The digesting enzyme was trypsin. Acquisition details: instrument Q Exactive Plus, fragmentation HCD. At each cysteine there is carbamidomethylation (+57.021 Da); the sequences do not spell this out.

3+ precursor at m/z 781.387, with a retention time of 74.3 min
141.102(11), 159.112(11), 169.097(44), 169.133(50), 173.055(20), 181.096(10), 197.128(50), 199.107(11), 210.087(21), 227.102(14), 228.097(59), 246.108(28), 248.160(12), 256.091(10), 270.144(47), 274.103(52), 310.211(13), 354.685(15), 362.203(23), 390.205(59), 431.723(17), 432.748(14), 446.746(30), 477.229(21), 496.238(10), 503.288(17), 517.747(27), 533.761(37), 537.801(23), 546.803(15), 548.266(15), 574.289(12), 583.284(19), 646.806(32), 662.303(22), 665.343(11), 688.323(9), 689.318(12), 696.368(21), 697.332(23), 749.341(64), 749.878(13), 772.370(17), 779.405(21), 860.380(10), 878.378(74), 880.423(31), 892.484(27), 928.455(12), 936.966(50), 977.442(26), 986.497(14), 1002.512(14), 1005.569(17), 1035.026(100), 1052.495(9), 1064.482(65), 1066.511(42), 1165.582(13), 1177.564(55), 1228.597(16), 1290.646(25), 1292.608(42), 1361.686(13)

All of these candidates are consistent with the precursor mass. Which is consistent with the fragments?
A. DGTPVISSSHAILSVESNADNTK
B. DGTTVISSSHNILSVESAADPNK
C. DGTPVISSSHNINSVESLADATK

Answer: A (DGTPVISSSHAILSVESNADNTK). Ion matches (b and y): 21 for A, 3 for B and 10 for C.

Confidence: 99%
Marked peaks:
m/z 248.160: y2
m/z 362.203: y3
m/z 477.229: y4
m/z 548.266: y5
m/z 662.303: y6
m/z 749.341: y7
m/z 878.378: y8
m/z 977.442: y9
m/z 1064.482: y10
m/z 1177.564: y11
m/z 1290.646: y12
m/z 1361.686: y13
m/z 749.878: y14^2
m/z 880.423: y17^2
m/z 936.966: y18^2
m/z 986.497: y19^2
m/z 1035.026: y20^2
m/z 173.055: b2
m/z 274.103: b3
m/z 1052.495: b11
m/z 1165.582: b12
m/z 928.455: y18-NH3^2
m/z 256.091: b3-H2O
m/z 517.747: b11-H2O^2
m/z 574.289: b12-H2O^2
m/z 246.108: a3
m/z 169.133: internal PV-CO
m/z 181.096: internal TP-H2O
m/z 197.128: internal PV
m/z 199.107: internal TP
m/z 310.211: internal PVI